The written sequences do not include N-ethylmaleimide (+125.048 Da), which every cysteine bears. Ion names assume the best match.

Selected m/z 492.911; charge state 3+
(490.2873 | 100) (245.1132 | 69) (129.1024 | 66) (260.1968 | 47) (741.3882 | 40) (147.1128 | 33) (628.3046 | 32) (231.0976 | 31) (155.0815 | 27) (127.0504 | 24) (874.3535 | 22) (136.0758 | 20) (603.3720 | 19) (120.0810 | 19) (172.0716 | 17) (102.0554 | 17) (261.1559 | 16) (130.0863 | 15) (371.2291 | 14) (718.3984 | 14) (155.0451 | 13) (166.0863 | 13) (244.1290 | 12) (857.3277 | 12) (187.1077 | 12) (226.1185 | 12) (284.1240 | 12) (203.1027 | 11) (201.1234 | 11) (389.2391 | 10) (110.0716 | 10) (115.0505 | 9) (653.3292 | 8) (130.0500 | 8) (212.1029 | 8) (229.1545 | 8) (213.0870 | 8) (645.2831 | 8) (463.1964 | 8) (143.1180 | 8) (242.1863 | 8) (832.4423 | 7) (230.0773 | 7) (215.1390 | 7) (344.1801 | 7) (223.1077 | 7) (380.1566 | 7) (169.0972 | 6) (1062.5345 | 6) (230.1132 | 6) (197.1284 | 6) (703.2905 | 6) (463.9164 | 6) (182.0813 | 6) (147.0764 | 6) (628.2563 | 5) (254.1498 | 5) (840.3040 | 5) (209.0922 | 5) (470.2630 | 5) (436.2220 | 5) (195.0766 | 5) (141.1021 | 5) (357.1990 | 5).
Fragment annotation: y1 +K 147.1128, y2 +L 260.1968, y3 +E 389.2391, y4 +T 490.2873, y5 +I 603.3720, y6 +D 718.3984, y7 +N 832.4423, y9 +TE 1062.5345, y11^2 +DK 653.3292, b2 +GN 172.0716, b6 645.2831, b8 +ND 874.3535, y1-H2O 129.1024, y1-NH3 130.0863, y2-H2O 242.1863, y3-H2O 371.2291, b2-NH3 155.0451, b6-NH3 628.2563, b8-NH3 857.3277, internal ITE 344.1801, immonium E 102.0554
Top hit: GNDKTENDITELK - 0.99
PTMs: none
Chemical formula: C60H101N17O26
Calculated mass: 1475.7104 Da
Share of listed intensity explained: 46%
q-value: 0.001
Species: Caenorhabditis elegans
Precursor neutral mass: 1475.711 Da
Residues whose order the peaks leave open: G1-N2, D3-K4, T5-E6

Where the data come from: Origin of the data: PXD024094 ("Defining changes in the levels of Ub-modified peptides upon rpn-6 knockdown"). Sample from Caenorhabditis elegans. Recorded for this sample: material: whole worms; genotype: wild type; time: day 5 of adulthood; extract: diGly (K-ε-GG) peptide enrichment; treatment: vector RNAi (control). Cleavage enzyme: trypsin. The instrument was Q Exactive HF, and the fragmentation method was HCD.